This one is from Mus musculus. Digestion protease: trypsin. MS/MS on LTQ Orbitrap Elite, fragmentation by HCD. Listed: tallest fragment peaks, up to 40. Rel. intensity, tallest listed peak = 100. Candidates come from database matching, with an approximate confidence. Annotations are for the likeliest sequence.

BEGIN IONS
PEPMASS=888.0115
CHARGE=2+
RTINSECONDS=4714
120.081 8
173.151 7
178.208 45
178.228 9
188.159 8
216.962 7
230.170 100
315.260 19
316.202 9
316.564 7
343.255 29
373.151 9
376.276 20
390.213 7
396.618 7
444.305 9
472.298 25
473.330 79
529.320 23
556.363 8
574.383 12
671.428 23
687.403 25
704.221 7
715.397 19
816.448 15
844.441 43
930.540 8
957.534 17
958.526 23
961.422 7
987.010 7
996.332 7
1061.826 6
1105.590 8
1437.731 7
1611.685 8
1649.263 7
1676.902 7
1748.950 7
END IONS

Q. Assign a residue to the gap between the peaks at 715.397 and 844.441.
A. The interval measures 129.044 and matches glutamate (E), residue mass 129.043.

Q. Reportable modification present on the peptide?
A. Yes, modified as follows: a TMT 6/10/11-plex tag on the N-terminus and a TMT 6/10/11-plex tag on K11.

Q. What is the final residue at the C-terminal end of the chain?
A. K (lysine).

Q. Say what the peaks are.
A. y1 +K(+229.16) (376.28); y2 +P (473.33); y3 +T (574.38); y4 +P (671.43); b1 +(+229.16)-L (343.26); b2 +E (472.30); b3 +G (529.32); b4 +W (715.40); b5 +E (844.44); b6 +L (957.53); y3-18 (556.36); a1 (315.26); a2 (444.31); a4 (687.40); a5 (816.45); int. EGW (373.15); imm. F (120.08); tag ion (230.17)

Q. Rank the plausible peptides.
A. (+229.16)-LEGWELFPTPK(+229.16)
Match probability: 99%

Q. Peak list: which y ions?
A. y1, y2, y3 and y4.

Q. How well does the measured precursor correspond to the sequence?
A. The error is +0.8 ppm, given a calculated m/z of 888.0108.

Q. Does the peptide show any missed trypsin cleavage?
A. Zero.

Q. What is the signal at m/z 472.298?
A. Peak at m/z 472.298, assigned b2: the first 2 residues (LE), charge 1+.